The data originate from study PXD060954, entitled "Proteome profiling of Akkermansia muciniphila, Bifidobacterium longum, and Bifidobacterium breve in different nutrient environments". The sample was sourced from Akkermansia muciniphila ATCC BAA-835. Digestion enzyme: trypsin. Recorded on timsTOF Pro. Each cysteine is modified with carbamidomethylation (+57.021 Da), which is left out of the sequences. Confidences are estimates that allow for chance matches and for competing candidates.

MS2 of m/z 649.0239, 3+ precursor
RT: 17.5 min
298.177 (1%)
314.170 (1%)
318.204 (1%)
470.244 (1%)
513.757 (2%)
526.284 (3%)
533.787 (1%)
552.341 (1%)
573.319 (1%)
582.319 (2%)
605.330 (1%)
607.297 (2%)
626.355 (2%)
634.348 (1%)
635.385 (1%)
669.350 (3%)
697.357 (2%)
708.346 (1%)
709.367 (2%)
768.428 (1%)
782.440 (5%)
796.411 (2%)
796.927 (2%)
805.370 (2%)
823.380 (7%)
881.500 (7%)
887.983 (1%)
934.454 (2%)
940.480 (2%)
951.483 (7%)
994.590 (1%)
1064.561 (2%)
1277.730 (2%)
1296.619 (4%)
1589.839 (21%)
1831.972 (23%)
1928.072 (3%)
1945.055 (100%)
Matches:
  IGGKPVTEVIKDTEW[+31.9898]LK | fairly high
Modifications: dioxidation on W15
Elemental formula: C88H145N21O28
Precursor mass error: -3.6 ppm
Share of listed intensity explained: 87%
Backbone bonds with an ion: 10 of 16
Protein: Malate dehydrogenase (mdh, B2UKY5)
Order not shown by the fragments: G3-K4, P5-V6, T7-E8, E14-K17
Ion assignments:
ion	m/z
int PVT	298.177
int PVTEV	526.284
b6	552.341
y9-H2O++	573.319
y9++	582.319
y4	607.297
b7-H2O	635.385
y11++	697.357
y5	708.346
b8	782.440
y6-H2O	805.370
y6	823.380
b9	881.500
y15++	887.983
y7-NH3	934.454
y7	951.483
b10	994.590
y8	1064.561
y13	1589.839
y16	1831.972
prec	1945.055